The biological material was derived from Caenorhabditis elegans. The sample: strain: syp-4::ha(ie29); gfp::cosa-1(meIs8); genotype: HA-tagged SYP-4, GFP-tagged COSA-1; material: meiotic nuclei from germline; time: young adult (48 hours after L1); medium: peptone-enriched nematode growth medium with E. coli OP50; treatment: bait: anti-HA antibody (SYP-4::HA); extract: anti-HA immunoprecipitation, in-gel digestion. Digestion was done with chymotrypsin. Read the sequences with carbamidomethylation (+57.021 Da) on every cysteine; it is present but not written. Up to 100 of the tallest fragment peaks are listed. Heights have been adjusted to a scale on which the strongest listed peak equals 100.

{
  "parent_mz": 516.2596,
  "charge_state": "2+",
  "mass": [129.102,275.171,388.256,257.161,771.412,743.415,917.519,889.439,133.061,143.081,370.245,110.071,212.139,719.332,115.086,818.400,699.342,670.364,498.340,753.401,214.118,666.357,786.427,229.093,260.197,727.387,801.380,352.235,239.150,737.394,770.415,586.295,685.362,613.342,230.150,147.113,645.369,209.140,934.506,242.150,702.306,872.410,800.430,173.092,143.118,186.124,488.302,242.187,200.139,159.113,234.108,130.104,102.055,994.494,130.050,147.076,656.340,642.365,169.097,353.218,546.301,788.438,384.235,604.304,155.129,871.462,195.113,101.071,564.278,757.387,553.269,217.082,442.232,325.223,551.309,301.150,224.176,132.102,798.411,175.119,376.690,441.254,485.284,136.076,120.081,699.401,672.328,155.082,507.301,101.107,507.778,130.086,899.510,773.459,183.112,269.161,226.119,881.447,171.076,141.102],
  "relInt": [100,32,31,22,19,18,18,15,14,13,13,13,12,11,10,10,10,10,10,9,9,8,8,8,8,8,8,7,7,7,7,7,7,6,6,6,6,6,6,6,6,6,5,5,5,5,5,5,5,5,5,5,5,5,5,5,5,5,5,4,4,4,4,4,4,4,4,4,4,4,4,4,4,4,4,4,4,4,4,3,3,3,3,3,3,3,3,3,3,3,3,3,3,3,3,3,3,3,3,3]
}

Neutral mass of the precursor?
It is 1030.505 Da, since (m/z − 1.00728) × 2 gives that value.

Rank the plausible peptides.
1. AAAVDRDVTN, confident, 99%

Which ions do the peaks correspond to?
mz,ion
115.086,a(2)
133.061,y(1)
143.081,b(2)
186.124,a(3)
214.118,b(3)
217.082,y(2)-NH3
234.108,y(2)
586.295,y(5)-H2O
604.304,y(5)
699.342,b(7)
702.306,y(6)-NH3
719.332,y(6)
770.415,a(8)
798.411,b(8)
801.380,y(7)-NH3
818.400,y(7)
872.410,y(8)-NH3
881.447,b(9)-H2O
889.439,y(8)